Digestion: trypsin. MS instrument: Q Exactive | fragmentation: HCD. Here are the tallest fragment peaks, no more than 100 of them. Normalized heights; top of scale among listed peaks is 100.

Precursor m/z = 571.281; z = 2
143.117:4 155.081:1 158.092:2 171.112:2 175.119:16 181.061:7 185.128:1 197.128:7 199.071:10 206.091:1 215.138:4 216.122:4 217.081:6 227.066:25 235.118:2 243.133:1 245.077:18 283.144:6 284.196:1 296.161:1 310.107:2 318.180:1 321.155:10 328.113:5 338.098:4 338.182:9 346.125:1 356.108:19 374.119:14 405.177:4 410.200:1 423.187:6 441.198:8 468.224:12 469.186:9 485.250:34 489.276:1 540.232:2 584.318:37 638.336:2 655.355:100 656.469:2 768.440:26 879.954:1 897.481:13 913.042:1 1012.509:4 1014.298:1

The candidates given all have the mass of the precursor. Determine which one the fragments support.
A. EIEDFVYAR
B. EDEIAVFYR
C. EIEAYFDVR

B. Count of matched b and y ions: 4 for A, 10 for B and 3 for C.

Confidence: 99%
Ion assignments:
internal-AV-28	143.117
y1-17	158.092
internal-AV	171.112
y1	175.119
internal-IA	185.128
internal-EI-28	215.138
a2	217.081
b2-18	227.066
internal-EI	243.133
b2	245.077
internal-IAV	284.196
internal-AVF	318.180
y2-17	321.155
y2	338.182
a3	346.125
b3-18	356.108
b3	374.119
y3-17	468.224
y3	485.250
b5-18	540.232
y4	584.318
y5	655.355
y6	768.440
y7	897.481
y8	1012.509